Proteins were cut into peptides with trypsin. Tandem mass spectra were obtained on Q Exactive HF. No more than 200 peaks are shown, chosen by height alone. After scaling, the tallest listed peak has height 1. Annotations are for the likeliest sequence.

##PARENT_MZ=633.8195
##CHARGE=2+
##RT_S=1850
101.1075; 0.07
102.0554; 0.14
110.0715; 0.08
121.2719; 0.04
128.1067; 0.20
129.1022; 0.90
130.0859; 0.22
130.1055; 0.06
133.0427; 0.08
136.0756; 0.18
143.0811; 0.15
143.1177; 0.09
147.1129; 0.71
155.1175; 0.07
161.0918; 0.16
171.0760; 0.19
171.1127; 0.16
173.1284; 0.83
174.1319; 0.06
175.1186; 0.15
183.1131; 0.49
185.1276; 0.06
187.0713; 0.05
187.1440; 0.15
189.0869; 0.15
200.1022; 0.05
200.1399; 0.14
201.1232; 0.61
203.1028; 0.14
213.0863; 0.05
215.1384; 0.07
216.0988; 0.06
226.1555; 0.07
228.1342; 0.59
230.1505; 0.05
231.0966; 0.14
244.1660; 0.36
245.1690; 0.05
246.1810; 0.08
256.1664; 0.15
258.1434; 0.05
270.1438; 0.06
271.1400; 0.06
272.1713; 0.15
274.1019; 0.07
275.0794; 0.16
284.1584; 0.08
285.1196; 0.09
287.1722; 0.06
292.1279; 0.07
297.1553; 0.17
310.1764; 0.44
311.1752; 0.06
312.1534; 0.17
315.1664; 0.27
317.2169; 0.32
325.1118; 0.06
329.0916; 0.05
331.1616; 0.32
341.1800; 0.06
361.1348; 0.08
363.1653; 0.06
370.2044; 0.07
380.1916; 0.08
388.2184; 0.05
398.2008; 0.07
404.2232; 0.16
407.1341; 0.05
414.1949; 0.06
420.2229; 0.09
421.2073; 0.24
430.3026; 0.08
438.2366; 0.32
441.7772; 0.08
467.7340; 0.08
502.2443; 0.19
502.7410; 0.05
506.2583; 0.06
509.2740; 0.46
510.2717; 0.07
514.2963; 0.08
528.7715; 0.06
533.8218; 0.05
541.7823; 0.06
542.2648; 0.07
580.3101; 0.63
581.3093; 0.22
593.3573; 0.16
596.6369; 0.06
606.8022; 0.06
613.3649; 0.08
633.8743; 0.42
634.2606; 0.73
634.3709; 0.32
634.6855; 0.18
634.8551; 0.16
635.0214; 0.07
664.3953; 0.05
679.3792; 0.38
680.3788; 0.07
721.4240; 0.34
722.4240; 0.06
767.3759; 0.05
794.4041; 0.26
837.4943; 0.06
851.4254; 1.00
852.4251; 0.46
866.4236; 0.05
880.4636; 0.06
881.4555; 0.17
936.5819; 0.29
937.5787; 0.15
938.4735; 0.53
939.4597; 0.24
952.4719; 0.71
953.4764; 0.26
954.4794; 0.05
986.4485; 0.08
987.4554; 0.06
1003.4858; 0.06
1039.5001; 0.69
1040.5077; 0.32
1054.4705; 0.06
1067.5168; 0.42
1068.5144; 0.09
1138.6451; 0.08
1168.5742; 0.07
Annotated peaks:
* 147.1129 = y1 +K
* 310.1764 = y2 +Y
* 438.2366 = y3 +Q
* 509.2740 = y4 +A
* 580.3101 = y5 +A
* 679.3792 = y6 +V
* 794.4041 = y7 +D
* 851.4254 = y8 +G
* 952.4719 = y9 +T
* 1039.5001 = y10 +S
* 228.1342 = b3 +GGL
* 315.1664 = b4 +S
* 129.1022 = y1-H2O
* 130.0859 = y1-NH3
* 420.2229 = y3-H2O
* 421.2073 = y3-NH3
* 467.7340 = y9-H2O(2+)
* 297.1553 = b4-H2O
* 398.2008 = b5-H2O
* 939.4597 = b11-H2O
* 200.1399 = a3
* 287.1722 = a4
* 258.1434 = internal GLS
* 271.1400 = internal AAQ
* 274.1019 = internal TGD
* 361.1348 = internal STGD
* 363.1653 = internal AQY
* 101.1075 = immonium K
* 136.0756 = immonium Y
* 130.1055 = y1-H2O M+1
* 581.3093 = y5 M+1
* 680.3788 = y6 M+1
* 852.4251 = y8 M+1
* 953.4764 = y9 M+1
* 954.4794 = y9 M+2
* 1040.5077 = y10 M+1
Leading candidate: GGLSTGDVAAQYK
P(correct): 99%
Elemental formula: C54H87N15O20; Calculated monoisotopic mass: 1265.6252 Da; Mass error: -0.6 ppm; Bonds covered: 10 of 12; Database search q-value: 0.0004; Observed mass: 1265.624 Da; Stretches of unproven order: G1-L3